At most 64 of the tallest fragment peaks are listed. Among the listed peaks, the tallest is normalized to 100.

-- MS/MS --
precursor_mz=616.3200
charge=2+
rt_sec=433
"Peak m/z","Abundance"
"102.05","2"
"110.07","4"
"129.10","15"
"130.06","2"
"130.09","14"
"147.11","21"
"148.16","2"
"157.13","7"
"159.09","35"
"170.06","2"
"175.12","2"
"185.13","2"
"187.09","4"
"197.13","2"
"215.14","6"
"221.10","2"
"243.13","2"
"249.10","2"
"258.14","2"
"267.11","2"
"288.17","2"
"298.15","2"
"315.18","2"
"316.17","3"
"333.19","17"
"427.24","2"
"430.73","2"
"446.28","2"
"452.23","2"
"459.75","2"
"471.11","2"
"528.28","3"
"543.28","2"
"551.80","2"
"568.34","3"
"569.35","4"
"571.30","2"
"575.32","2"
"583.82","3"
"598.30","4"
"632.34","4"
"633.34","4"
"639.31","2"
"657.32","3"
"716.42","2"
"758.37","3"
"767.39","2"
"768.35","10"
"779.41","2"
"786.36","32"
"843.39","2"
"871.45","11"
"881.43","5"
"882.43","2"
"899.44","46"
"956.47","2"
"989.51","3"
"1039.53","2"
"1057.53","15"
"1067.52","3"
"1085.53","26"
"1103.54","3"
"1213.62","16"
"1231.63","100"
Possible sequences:
* ELEREELWK (almost certain)
Monoisotopic mass: 1230.6245 Da | Intensity explained: 78% | Bond coverage: 8 of 8 | Measured neutral mass: 1230.625 Da | Residues whose order the peaks leave open: none
Fragment annotation: 102.05: a1+, 129.10: y1-H2O+, 130.09: y1-NH3+, 147.11: y1+, 159.09: imm(W), 215.14: a2+, 243.13: b2+, 315.18: y2-H2O+, 316.17: y2-NH3+, 333.19: y2+, 430.73: y6++, 446.28: y3+, 528.28: b4+, 551.80: y8++, 575.32: y4+, 639.31: b5-H2O+, 657.32: b5+, 768.35: b6-H2O+, 786.36: b6+, 871.45: a7+, 881.43: b7-H2O+, 882.43: b7-NH3+, 899.44: b7+, 989.51: y7+, 1057.53: a8+, 1067.52: b8-H2O+, 1085.53: b8+, 1231.63: parent+

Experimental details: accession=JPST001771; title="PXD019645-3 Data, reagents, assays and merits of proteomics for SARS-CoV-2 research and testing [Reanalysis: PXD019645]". Experimental condition: material: cells. Protease: trypsin. The experiment used Orbitrap Fusion Lumos as its mass spectrometer.